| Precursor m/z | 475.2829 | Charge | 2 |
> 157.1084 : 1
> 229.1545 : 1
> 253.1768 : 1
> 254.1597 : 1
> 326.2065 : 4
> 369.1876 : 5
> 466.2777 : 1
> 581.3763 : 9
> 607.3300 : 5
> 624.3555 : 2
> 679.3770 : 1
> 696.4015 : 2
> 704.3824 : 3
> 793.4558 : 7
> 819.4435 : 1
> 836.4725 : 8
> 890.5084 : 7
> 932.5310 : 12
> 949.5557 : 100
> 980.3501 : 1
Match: RPDVRPPL
Confidence: very strong
Alternative assignments: n/a
PTMs: none; Chemical formula: C42H72N14O11; Calculated monoisotopic mass: 948.5505 Da; Error: +0.8 ppm; Explained intensity: 82%; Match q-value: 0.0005; Organism: Homo sapiens; Observed mass: 948.551 Da; Order not fixed by the main ion series: V4-R5, P7-L8
Explained peaks:
y2	229.1545
y3	326.2065
y5	581.3763
y6	696.4015
y7	793.4558
b2	254.1597
b3	369.1876
b5	624.3555
y6-NH3	679.3770
b5-NH3	607.3300
b6-NH3	704.3824
prec-H2O^2	466.2777
prec	949.5557

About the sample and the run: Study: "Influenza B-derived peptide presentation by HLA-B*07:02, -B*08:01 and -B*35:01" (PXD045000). The specimen is from Homo sapiens. Experimental condition: strain: C1R.B*07:02; material: B-lymphoblastoid cells; genotype: transfected with HLA-B*07:02; treatment: uninfected; extract: HLA class I peptides immunopurified with W6/32 antibody; fraction: pool 3. Enzyme field: none; sample not digested. Recorded on Q Exactive.